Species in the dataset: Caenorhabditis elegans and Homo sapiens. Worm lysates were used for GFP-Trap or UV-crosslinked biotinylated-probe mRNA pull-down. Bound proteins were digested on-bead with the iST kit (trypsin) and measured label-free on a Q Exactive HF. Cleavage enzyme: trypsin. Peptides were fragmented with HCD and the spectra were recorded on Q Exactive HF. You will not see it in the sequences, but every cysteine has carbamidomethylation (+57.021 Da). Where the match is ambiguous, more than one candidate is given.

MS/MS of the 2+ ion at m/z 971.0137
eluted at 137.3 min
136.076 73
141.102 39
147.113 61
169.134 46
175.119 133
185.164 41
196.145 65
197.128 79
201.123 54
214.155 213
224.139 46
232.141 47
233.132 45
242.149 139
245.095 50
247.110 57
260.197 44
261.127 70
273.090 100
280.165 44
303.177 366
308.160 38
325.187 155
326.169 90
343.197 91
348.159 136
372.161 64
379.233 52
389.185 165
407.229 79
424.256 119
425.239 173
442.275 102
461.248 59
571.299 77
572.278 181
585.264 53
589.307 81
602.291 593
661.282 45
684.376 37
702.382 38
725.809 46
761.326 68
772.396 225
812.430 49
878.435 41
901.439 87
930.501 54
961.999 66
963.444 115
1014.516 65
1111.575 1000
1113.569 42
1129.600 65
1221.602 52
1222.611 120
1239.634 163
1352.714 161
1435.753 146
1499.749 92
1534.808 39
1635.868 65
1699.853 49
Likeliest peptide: QITVM[+15.9949]LQPLEGIPSDAGR
Assignment confidence: confident
Could also be: nothing close
Molecular formula: C83H141N23O28S
Error: +4.7 ppm
Bonds covered: 13 of 17
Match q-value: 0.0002
Source protein: Major sperm protein (vpr-1, O44782)
Position in protein: 68-85
Species: Caenorhabditis elegans
Neutral mass: 1940.013 Da
Peaks accounted for: 175.119: y1, 232.141: y2, 303.177: y3, 602.291: y6, 772.396: y8, 901.439: y9, 1014.516: y10, 1111.575: y11, 1239.634: y12, 1352.714: y13, 1499.749: y14, 1699.853: y16, 242.149: b2, 343.197: b3, 589.307: b5, 702.382: b6, 585.264: y6-NH3, 1222.611: y12-NH3, 1435.753: y14-CH4SO, 1635.868: y16-CH4SO, 224.139: b2-H2O, 325.187: b3-H2O, 326.169: b3-NH3, 424.256: b4-H2O, 425.239: b4-NH3, 571.299: b5-H2O, 572.278: b5-NH3, 684.376: b6-H2O, 812.430: b7-H2O, 214.155: a2, 961.999: precursor-H2O 2+, 201.123: internal TV, 233.132: internal M[+15.9949]L-CO, 247.110: internal VM[+15.9949], 261.127: internal M[+15.9949]L, 348.159: internal TVM[+15.9949], 389.185: internal M[+15.9949]LQ